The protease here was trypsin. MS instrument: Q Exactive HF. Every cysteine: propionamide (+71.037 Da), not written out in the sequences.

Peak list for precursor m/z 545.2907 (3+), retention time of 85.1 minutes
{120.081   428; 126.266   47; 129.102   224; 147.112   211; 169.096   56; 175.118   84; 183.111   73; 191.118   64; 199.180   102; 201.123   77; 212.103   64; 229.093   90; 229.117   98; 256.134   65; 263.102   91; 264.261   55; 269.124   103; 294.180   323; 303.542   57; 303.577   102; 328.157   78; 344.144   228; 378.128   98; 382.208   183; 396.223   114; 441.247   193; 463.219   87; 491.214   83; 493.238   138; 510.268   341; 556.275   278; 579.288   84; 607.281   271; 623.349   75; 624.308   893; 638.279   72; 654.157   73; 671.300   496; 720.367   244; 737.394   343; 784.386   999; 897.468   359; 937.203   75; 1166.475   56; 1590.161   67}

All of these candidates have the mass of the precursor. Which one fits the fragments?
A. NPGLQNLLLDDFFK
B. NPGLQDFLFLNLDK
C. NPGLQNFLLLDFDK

Pick A, NPGLQNLLLDDFFK. Number of matched b and y ions: 13 for A, 5 for B and 6 for C.

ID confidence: 0.99
Interpreted peaks:
120.08	Imm-F
129.10	y1-18
147.11	y1
201.12	internal LD-28
212.10	b2
229.12	internal LD
263.10	internal DF
269.12	b3
294.18	y2
344.14	internal LDD
378.13	internal DDF
382.21	b4
396.22	internal PGLQ
441.25	y3
491.21	internal LDDF
493.24	b5-17
510.27	b5
556.28	y4
607.28	b6-17
623.35	internal PGLQNL
624.31	b6
671.30	y5
720.37	b7-17
737.39	b7
784.39	y6
897.47	y7